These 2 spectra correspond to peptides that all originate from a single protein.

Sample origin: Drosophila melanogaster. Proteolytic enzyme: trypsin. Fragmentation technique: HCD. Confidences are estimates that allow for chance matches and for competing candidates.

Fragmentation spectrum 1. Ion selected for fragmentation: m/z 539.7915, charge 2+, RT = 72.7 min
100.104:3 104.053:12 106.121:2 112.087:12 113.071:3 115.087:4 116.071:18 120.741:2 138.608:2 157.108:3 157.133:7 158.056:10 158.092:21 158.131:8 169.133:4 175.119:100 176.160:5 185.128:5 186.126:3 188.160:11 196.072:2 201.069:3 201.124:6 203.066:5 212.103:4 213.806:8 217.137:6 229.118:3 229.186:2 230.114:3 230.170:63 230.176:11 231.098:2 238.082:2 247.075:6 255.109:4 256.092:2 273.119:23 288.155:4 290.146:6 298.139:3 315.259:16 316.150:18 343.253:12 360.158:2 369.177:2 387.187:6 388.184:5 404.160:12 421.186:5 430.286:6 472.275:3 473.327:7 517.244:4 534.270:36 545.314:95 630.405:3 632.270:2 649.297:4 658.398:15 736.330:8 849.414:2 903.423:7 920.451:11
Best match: [+229.1629]-ISDIMDR (0.99)
Peak assignments:
- y1, 175.119
- y2, 290.146
- y3, 421.186
- y4, 534.270
- y5, 649.297
- y6, 736.330
- b1, 343.253
- b2, 430.286
- b3, 545.314
- b4, 658.398
- y1-18, 157.108
- y1-17, 158.092
- y2-17, 273.119
- y3-17, 404.160
- y4-17, 517.244
- y5-17, 632.270
- y5-18^2, 316.150
- y6-17^2, 360.158
- a1, 315.259
- a4, 630.405
- DI-28 internal, 201.124
- SD internal, 203.066
- DI internal, 229.118
- MD internal, 247.075
- M immonium, 104.053
- R-17 immonium, 112.087
- tag ion, 230.170

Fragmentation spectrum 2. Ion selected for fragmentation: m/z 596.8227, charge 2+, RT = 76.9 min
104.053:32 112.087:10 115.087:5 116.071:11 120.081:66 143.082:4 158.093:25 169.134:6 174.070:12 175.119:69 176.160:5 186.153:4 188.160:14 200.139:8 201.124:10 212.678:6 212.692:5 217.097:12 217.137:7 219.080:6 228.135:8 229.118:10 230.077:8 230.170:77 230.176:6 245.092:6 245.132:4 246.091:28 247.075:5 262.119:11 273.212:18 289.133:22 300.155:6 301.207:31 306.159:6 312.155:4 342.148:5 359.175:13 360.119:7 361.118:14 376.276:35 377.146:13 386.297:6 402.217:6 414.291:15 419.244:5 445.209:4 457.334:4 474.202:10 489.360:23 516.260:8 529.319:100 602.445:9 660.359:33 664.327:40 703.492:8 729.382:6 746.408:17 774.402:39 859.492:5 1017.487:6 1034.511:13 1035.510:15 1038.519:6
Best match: [+229.1629]-ALDMNLMR (0.99)
Peak assignments:
- y1, 175.119
- y2, 306.159
- y3, 419.244
- y5, 664.327
- b1, 301.207
- b2, 414.291
- b3, 529.319
- b4, 660.359
- b5, 774.402
- y1-17, 158.093
- y2-17, 289.133
- y3-17, 402.217
- y4-17, 516.260
- a1, 273.212
- a2, 386.297
- a5, 746.408
- NL-28 internal, 200.139
- LD-28 internal, 201.124
- LM-28 internal, 217.137
- DM-28 internal, 219.080
- NL internal, 228.135
- LD internal, 229.118
- LM internal, 245.132
- MN internal, 246.091
- DM internal, 247.075
- MNL internal, 359.175
- DMN internal, 361.118
- LDMN internal, 474.202
- M immonium, 104.053
- R-17 immonium, 112.087
- tag ion, 230.170

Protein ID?
DNA replication licensing factor Mcm7 (Mcm7, Q9XYU0).

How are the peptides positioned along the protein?
ALDMNLMR (553-560), ISDIMDR (678-684).

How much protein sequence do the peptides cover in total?
Together they cover 15 out of 720 residues (2%).